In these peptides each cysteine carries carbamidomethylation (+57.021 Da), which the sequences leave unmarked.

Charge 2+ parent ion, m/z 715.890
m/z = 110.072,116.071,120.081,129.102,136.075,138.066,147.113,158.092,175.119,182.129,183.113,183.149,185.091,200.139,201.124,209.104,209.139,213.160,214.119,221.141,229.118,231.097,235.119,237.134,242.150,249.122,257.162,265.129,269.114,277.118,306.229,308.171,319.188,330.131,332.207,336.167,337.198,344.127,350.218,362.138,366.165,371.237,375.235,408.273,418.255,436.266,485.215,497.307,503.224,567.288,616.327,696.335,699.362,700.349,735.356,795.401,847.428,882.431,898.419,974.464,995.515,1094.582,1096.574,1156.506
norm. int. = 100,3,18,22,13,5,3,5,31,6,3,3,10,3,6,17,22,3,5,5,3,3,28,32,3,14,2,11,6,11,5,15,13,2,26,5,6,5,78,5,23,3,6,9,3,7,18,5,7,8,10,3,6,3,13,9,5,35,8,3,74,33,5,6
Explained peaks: 175.119: y1, 567.288: y4, 696.335: y5, 795.401: y6, 882.431: y7, 995.515: y8, 1094.582: y9, 616.327: y10 2+, 200.139: b2, 337.198: b3, 436.266: b4, 158.092: y1-NH3, 182.129: b2-H2O, 183.113: b2-NH3, 319.188: b3-H2O, 418.255: b4-H2O, 408.273: a4, 201.124: int(LS), 209.104: int(AH), 209.139: int(HV-CO), 213.160: int(VL), 229.118: int(VE), 237.134: int(HV), 308.171: int(AHV), 350.218: int(HVL), 110.072: imm(H), 136.075: imm(Y)
Best hit: KAHVLSVEQYTR
Conf.: 99%
PTMs: none; Elemental formula: C63H103N19O19; Theoretical neutral mass: 1429.7678 Da; Explained intensity: 64%; Backbone bonds with an ion: 8 of 11; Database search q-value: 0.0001; Source protein: Multifunctional protein pyr-3 (pyr-3, Q7S8A6); Location: 1529-1540; Measured neutral mass: 1429.765 Da; Order taken from the database: K1-A2, Q9-T11

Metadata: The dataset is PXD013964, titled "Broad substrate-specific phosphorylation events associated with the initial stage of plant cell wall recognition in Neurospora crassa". The sample was sourced from Neurospora crassa. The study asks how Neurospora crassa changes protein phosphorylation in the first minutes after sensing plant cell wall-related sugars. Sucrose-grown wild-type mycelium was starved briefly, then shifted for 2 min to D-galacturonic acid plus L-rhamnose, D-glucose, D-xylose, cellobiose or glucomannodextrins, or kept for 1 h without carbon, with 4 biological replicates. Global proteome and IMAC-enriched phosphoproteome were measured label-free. Experimental condition: strain: FGSC 2489; genotype: wild type; medium: Vogel's salts, pre-grown on 2% sucrose; treatment: glucomannodextrins; dose: 2 mM; time: 2 minute. The protease used was trypsin. The instrument was Q Exactive.